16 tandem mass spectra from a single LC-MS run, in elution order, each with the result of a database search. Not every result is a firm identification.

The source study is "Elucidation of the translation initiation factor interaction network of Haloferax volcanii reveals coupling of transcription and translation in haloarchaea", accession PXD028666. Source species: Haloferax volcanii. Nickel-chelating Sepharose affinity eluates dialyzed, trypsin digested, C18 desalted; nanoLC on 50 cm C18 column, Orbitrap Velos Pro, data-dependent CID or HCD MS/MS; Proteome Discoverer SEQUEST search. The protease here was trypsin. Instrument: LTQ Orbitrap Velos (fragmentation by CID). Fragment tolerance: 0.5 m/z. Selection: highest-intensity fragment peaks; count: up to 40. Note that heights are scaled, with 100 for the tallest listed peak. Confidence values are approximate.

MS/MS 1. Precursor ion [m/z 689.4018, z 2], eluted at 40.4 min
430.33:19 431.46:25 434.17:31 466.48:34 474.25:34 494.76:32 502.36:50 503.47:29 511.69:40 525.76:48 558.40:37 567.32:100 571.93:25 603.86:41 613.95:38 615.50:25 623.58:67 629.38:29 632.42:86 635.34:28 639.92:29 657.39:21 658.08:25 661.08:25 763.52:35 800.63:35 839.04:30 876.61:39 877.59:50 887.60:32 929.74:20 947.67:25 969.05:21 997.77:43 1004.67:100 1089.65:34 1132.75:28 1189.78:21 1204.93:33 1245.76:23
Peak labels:
431.46	y4
502.36	y5
615.50	y6
763.52	b7
876.61	b8
929.74	b9-H2O
947.67	b9
1004.67	b10
1132.75	b11
1245.76	y12-NH3
Proposed peptide: DAVHRALIAGQVK - fairly high
Formula: C60H104N20O17 | Explained intensity: 25% | Cleavages seen: 5 of 12 | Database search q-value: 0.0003 | Species: Haloferax volcanii

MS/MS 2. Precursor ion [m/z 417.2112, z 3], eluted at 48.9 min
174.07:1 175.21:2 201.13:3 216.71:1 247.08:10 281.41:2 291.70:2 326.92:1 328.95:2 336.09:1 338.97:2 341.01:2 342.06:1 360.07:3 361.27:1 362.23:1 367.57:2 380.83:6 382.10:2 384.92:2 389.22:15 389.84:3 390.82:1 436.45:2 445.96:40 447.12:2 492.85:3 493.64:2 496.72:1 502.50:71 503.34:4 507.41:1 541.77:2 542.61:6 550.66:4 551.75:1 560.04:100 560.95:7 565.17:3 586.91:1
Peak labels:
247.08	b2
281.41	y4++
360.07	b3
389.22	y6++
445.96	y7++
502.50	y8++
560.04	y9++
Proposed peptide: MDILTDETRR - high
Formula: C50H88N16O19S | Explained intensity: 76% | Cleavages seen: 5 of 9 | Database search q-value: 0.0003

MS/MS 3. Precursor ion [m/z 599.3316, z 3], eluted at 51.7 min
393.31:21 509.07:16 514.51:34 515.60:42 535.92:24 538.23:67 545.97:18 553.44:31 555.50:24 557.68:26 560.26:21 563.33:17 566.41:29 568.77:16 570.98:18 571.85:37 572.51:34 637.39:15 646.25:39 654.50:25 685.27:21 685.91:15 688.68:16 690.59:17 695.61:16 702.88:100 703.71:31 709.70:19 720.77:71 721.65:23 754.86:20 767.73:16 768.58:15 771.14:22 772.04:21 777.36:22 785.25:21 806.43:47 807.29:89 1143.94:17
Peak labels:
393.31	b4
514.51	y13+++
515.60	b9++
538.23	y14+++
571.85	b10++
646.25	y11++
654.50	y6
702.88	y12++
720.77	b13++
767.73	y7
771.14	y13++
777.36	b14++
806.43	y14++
Proposed peptide: AIAHIHRDDLPAELPK - high
Formula: C80H130N24O23 | Explained intensity: 46% | Cleavages seen: 8 of 15 | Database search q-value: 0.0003 | Species: Haloferax volcanii

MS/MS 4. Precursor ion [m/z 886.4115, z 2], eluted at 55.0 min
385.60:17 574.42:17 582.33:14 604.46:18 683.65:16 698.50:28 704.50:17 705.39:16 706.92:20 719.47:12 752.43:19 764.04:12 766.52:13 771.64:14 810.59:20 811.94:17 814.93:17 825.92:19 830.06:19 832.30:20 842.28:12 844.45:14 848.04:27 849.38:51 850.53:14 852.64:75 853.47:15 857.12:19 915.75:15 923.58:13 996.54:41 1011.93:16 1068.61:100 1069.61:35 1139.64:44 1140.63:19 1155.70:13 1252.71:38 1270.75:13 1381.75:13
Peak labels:
604.46	y6
704.50	b6
706.92	b12++
719.47	y7
764.04	b14++
1068.61	y10
1069.61	y10 13C
1139.64	y11
1140.63	y11 13C
1252.71	y12
1381.75	y13
Proposed peptide: YKVELAGYEDDEGGAR - high
Formula: C76H114N20O29 | Explained intensity: 35% | Cleavages seen: 8 of 15 | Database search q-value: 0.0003

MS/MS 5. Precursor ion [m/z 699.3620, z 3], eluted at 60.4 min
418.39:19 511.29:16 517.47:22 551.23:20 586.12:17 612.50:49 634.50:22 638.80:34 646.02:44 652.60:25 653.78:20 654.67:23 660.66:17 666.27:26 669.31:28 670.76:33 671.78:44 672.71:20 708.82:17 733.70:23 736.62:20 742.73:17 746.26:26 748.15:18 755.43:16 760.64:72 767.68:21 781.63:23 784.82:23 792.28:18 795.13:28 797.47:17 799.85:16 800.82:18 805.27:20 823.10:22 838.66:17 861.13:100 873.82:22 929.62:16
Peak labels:
418.39	y4
517.47	y5
612.50	b10++
669.31	b11++
736.62	b6
760.64	y8
873.82	y9
Proposed peptide: RAEEHITQEELATAVGVSR - fairly high
Formula: C87H146N28O32 | Explained intensity: 22% | Cleavages seen: 5 of 18 | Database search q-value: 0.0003

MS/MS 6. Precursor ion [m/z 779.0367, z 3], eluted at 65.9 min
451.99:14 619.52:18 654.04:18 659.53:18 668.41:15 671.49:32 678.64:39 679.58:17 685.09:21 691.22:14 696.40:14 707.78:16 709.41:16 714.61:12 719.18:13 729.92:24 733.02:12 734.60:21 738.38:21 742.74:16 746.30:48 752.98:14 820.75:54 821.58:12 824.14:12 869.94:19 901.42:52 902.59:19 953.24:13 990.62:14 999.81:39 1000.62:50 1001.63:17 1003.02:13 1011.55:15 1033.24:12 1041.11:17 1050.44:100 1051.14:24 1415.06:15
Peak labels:
659.53	b14-H2O++
668.41	b14++ or a7
671.49	y5
696.40	b7
707.78	y13++
746.30	y21+++
820.75	y15++
824.14	b17-H2O++
869.94	y16++
901.42	y7
902.59	y7 13C
990.62	y19-H2O++
999.81	y19++
1000.62	y8
1001.63	y8 13C
1041.11	y20-H2O++
1050.44	b11 or y20++
Proposed peptide: VHTGSDVPEGADAVVMVEHTER - fairly high
Formula: C97H155N29O36S | Explained intensity: 58% | Cleavages seen: 8 of 21 | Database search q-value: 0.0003 | Species: Haloferax volcanii

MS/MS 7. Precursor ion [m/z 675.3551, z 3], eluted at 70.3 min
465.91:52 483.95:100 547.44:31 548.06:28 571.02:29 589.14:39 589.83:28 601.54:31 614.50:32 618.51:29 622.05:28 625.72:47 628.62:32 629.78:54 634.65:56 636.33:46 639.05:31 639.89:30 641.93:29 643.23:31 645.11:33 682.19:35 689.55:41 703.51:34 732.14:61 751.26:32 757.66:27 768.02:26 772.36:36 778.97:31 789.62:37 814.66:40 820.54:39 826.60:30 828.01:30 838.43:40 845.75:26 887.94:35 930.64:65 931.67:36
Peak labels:
483.95	b10++
548.06	b11++
757.66	y14++
Proposed peptide: GRPSLVAADVQPMPETVEK - low

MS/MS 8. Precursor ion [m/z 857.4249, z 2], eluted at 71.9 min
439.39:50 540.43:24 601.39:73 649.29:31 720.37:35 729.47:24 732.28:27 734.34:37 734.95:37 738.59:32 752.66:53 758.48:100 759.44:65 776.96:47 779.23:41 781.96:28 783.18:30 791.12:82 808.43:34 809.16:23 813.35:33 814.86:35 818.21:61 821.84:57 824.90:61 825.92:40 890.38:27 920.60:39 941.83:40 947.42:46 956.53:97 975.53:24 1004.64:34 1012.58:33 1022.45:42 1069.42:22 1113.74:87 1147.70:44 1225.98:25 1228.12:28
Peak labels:
601.39	y6
758.48	b6
956.53	y9
1113.74	b9
Proposed peptide: LVREPYPEEPADALD - fairly high
Formula: C76H116N18O27 | Explained intensity: 20% | Cleavages seen: 2 of 14 | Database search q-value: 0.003 | Species: Haloferax volcanii

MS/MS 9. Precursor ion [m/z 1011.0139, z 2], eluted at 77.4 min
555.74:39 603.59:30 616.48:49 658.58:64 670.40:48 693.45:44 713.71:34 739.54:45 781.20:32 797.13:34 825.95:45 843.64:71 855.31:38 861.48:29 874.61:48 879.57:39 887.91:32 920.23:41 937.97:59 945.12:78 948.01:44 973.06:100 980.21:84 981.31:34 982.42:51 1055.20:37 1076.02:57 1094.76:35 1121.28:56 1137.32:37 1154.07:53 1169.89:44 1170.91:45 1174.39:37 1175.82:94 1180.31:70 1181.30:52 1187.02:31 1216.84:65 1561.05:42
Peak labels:
616.48	y5
658.58	y11++
843.64	y7
1187.02	y10
Proposed peptide: GASVDEFELDDRAKELVK - fairly high
Formula: C87H141N23O32 | Explained intensity: 11% | Cleavages seen: 4 of 17 | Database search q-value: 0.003 | Species: Haloferax volcanii

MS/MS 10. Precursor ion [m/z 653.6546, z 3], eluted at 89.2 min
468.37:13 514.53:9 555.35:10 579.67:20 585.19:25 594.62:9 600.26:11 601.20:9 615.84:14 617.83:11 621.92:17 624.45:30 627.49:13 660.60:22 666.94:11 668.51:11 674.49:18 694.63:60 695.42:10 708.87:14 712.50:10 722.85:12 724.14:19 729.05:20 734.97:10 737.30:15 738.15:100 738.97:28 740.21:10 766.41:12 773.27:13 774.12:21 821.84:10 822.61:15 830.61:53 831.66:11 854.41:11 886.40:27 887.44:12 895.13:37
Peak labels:
694.63	y13++
738.15	y14++
830.61	y16++
854.41	y8
895.13	y17++
Proposed peptide: GLENASGTFDIGGDLTVHR - fairly high
Formula: C83H131N25O30 | Explained intensity: 33% | Cleavages seen: 5 of 18 | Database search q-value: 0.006

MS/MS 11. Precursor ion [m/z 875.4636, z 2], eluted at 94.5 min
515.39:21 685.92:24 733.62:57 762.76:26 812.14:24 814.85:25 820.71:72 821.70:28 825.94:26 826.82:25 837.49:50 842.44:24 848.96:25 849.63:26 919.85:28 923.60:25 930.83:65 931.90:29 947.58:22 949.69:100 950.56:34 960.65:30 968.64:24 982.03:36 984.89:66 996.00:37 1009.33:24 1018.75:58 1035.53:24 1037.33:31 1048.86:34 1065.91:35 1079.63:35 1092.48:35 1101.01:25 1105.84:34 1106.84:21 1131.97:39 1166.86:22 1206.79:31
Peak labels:
733.62	y6
820.71	y7
821.70	y7 13C
930.83	b9
931.90	b9 13C
949.69	y8
950.56	y8 13C
1048.86	y9
1105.84	y10
1106.84	y10 13C
1206.79	y11
Proposed peptide: TMIVVTGVESPQIYGR - fairly high
Formula: C77H128N20O24S | Explained intensity: 36% | Cleavages seen: 6 of 15 | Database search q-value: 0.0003 | Species: Haloferax volcanii

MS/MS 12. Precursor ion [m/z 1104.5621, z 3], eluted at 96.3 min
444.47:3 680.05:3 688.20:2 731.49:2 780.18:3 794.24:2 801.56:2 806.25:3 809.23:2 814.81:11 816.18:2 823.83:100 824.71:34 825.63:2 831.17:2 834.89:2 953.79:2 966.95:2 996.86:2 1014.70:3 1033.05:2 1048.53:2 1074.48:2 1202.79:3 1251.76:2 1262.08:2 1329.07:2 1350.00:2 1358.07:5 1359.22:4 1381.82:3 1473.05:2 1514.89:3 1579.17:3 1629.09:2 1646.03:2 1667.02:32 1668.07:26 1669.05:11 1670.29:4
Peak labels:
444.47	y3
688.20	y13++
814.81	y16-H2O++
823.83	y16++
1251.76	b11-NH3
1358.07	y27++
1381.82	b12
1646.03	y16
1667.02	b15
1668.07	b15 13C
Proposed peptide: YYRDQGETVGVIAVDPSSPYTGGAVLGDRIR - low

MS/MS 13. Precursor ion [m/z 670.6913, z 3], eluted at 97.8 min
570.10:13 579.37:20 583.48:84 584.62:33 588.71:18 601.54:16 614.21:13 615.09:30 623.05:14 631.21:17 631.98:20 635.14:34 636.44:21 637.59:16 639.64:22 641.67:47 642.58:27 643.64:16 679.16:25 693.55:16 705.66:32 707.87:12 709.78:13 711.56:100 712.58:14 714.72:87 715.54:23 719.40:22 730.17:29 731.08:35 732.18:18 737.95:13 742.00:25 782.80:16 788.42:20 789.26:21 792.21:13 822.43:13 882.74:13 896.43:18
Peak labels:
579.37	b11++
583.48	y5
584.62	y5 13C
615.09	b12++
641.67	b13-H2O++ or y14++
679.16	b14++
711.56	y7
712.58	y7 13C
714.72	b15++
Proposed peptide: DRETILSEAAAAAGAPPLTR - fairly high
Formula: C85H144N26O30 | Explained intensity: 42% | Cleavages seen: 5 of 19 | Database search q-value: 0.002

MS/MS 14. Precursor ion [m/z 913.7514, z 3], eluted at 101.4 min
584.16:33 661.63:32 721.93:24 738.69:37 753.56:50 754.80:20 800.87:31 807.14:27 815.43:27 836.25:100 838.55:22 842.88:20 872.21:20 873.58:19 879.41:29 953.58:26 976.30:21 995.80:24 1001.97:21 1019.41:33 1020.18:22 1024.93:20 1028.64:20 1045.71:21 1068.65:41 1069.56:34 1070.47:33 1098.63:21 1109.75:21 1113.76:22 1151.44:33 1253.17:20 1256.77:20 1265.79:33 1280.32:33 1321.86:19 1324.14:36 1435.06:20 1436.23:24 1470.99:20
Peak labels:
661.63	b13++
738.69	y12++
753.56	b7
953.58	b9
995.80	y8
1068.65	b10
1069.56	b10 13C
1109.75	b20-H2O++
1321.86	b13
Proposed peptide: (ac)-AAERPADAEDPVGYFLQDM(ox)TYHGK - fairly high
Formula: C120H175N31O41S | Explained intensity: 25% | Cleavages seen: 6 of 23 | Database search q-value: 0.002

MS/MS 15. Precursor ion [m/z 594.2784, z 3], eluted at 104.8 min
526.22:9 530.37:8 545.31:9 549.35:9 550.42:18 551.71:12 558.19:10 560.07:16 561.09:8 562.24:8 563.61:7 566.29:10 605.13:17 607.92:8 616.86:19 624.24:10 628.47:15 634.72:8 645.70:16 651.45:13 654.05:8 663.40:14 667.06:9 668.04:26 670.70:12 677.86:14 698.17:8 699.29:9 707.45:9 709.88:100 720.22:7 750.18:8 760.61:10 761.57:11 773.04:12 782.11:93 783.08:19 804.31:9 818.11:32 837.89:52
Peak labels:
550.42	b5
560.07	y11++
663.40	b6
698.17	y13++
760.61	y7
761.57	b15++
782.11	y15++
818.11	b16++
Proposed peptide: SMPAYLDAGDWDAAGIK - fairly high
Formula: C79H117N19O26S | Explained intensity: 29% | Cleavages seen: 7 of 16 | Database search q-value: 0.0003 | Species: Haloferax volcanii

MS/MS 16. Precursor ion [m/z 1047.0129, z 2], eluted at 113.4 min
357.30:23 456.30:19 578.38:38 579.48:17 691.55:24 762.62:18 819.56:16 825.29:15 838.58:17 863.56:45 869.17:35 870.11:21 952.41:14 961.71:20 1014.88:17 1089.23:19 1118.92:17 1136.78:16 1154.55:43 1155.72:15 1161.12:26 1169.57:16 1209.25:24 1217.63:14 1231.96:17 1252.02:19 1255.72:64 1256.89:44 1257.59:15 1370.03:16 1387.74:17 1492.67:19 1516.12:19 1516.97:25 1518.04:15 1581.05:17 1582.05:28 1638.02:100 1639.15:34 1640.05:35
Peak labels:
357.30	b3
456.30	b4
578.38	y6
579.48	y6 13C
691.55	y7
762.62	y8
819.56	y16++
838.58	b8
863.56	y9
869.17	y17++
1136.78	y11-H2O
1154.55	y11
1155.72	y11 13C
1255.72	y12
1256.89	y12 13C
1516.12	b14
1581.05	y15
1638.02	y16
1639.15	y16 13C
Proposed peptide: DLQVGPDITQYTALGGDMAK - fairly high
Formula: C90H145N23O32S | Explained intensity: 60% | Cleavages seen: 9 of 19 | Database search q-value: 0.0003 | Species: Haloferax volcanii